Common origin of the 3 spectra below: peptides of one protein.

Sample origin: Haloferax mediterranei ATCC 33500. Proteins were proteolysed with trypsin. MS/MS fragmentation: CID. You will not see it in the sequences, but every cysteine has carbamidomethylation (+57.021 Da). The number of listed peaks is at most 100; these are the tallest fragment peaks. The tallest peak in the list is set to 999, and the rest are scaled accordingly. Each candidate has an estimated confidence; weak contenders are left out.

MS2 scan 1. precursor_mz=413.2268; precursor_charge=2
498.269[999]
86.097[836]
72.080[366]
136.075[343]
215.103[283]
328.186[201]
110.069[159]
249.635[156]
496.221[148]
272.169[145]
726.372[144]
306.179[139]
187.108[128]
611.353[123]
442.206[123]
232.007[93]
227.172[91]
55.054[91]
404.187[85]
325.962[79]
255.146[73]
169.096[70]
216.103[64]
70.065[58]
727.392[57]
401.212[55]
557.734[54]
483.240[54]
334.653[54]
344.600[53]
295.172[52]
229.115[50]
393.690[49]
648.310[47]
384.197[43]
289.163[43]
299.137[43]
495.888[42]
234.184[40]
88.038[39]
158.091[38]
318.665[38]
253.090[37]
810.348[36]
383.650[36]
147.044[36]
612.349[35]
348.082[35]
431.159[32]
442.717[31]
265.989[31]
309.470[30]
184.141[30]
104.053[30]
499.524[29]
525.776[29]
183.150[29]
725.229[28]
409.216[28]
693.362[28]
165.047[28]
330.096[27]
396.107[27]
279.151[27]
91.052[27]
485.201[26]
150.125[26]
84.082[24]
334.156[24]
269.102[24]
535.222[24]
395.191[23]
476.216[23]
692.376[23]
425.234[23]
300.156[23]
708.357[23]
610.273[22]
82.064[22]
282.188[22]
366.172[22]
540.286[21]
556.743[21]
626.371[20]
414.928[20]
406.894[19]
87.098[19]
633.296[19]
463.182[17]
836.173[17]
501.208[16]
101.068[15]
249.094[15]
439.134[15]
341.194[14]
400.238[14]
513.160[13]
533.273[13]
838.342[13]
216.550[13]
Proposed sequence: VDLPEPR
Reliability: 0.98
Also possible: none found
Ions assigned:
70.065 → imm P
72.080 → imm V
86.097 → imm L/I
88.038 → imm D
158.091 → y1-NH3
187.108 → a2
215.103 → b2
249.635 → y4²⁺
255.146 → y2-NH3
272.169 → y2
306.179 → y5²⁺
328.186 → b3
401.212 → y3
425.234 → b4
498.269 → y4
611.353 → y5
708.357 → y6-H2O
726.372 → y6

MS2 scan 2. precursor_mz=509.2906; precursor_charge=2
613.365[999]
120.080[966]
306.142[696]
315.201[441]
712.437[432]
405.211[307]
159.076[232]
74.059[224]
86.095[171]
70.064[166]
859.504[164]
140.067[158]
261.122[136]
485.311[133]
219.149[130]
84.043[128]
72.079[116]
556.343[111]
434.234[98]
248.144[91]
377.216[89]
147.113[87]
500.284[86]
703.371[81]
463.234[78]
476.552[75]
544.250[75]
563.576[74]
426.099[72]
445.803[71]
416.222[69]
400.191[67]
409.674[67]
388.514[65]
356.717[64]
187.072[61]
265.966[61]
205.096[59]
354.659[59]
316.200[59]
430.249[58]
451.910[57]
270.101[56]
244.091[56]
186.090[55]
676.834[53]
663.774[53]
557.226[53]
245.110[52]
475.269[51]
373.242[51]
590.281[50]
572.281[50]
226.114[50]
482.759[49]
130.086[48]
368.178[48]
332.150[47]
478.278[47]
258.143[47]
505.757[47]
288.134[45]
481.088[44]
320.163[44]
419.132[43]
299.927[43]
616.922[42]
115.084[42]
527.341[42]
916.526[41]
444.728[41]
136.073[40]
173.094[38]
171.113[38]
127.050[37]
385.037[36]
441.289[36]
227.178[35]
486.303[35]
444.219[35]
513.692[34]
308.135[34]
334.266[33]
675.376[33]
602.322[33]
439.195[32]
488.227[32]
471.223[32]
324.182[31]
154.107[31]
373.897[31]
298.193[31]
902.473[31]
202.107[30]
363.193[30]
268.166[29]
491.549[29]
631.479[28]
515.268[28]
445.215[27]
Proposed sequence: TGFVGAGLPAK
Reliability: 0.99
Also possible: none found
Ions assigned:
70.064 → imm P
72.079 → imm V
74.059 → a1
86.095 → imm L/I
120.080 → imm F
130.086 → y1-NH3
147.113 → y1
159.076 → b2
171.113 → internal GL
205.096 → internal GF
268.166 → internal GLP
288.134 → b3-H2O
306.142 → b3
315.201 → y3
356.717 → y8²⁺
377.216 → a4
405.211 → b4
430.249 → y9²⁺
444.219 → b5-H2O
485.311 → y5
500.284 → prec-H2O²⁺
515.268 → b6-H2O
556.343 → y6
572.281 → b7-H2O
613.365 → y7
675.376 → a8
703.371 → b8
712.437 → y8
859.504 → y9
916.526 → y10

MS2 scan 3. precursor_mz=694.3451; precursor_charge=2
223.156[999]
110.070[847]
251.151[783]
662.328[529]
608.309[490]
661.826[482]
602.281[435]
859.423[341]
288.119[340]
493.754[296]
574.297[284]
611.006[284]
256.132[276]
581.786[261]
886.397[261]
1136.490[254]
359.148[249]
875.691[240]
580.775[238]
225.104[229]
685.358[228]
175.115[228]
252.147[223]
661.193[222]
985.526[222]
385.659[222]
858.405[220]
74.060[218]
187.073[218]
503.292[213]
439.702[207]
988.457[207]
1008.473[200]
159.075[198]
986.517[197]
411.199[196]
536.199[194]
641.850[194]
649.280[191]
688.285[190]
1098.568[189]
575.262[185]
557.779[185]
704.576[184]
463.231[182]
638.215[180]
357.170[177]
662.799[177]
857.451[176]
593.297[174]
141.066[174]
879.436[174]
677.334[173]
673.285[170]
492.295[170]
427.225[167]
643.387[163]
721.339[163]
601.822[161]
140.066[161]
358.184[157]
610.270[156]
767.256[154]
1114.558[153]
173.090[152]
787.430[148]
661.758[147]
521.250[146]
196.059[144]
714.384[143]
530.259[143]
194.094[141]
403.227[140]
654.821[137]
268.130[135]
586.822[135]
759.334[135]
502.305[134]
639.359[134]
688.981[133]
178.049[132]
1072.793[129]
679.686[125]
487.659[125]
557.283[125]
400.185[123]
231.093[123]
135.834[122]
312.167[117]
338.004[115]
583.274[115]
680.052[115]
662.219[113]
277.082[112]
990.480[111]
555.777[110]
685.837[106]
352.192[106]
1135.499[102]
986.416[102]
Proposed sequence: ATTEQAFHVLDR
Reliability: 0.90
Also possible: none found
Ions assigned:
74.060 → imm T
110.070 → imm H
173.090 → b2
256.132 → b3-H2O
403.227 → y3
502.305 → y4
557.779 → y9²⁺
602.281 → b6
608.309 → y10²⁺
639.359 → y5
685.358 → prec-H2O²⁺
685.837 → prec-NH3²⁺
857.451 → y7
858.405 → a8
886.397 → b8
985.526 → y8
1098.568 → b10
1114.558 → y9

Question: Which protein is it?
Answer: Tat pathway signal protein (HFX_1249, I3R402).

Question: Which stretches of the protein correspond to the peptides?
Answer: ATTEQAFHVLDR (90-101), VDLPEPR (132-138), TGFVGAGLPAK (199-209).

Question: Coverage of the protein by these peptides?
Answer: Out of 432 residues, 30; that is 7%.